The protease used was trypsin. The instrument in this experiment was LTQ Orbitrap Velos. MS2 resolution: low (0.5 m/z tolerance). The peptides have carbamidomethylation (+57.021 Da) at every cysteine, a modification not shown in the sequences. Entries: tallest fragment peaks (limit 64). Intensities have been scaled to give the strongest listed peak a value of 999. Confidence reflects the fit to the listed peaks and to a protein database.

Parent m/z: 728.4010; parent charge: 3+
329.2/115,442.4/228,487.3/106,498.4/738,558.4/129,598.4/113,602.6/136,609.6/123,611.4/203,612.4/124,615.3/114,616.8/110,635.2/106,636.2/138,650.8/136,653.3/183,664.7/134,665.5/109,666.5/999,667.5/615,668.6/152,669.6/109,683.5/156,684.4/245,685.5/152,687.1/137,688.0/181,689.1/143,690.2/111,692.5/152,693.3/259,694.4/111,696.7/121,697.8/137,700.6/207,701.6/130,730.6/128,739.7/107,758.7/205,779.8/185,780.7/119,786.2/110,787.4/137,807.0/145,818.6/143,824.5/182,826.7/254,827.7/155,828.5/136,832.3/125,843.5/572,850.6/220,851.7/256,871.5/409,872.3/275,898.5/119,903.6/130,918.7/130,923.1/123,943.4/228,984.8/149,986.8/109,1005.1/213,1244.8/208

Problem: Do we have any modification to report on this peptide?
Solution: Yes; oxidation on M10.

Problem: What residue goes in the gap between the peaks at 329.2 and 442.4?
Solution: Between the peaks lies a gap of 113.2, matching leucine or isoleucine (L/I), for which the residue mass is 113.1.

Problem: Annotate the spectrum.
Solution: 498.4 -> y4 | 611.4 -> y5 +L | 739.7 -> y6 +Q | 826.7 -> y7 +S | 871.5 -> y15++ | 329.2 -> b3 +TIN | 442.4 -> b4 +I | 824.5 -> b8 | 843.5 -> b15++ | 1005.1 -> b18++ +PLL | 787.4 -> y13++ or b14++ | 827.7 -> y7 iso1

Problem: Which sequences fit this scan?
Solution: TINIPALTAM[Oxidation]EWSQLPLLR
Estimated confidence: almost certain
Not ruled out: n/a

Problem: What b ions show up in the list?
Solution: b3, b4, b8, b15 and b18.

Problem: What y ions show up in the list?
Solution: y4, y5, y6, y7 and y15.

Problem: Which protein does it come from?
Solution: Uncharacterized protein (JEQ12_017528, A0A6P3YM20), residues 135 to 153; it is shared, with other genes numbering 1.

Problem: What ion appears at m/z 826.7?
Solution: The peak at m/z 826.7 is the ion y7, which here means the last 7 residues (SQLPLLR), charge 1+.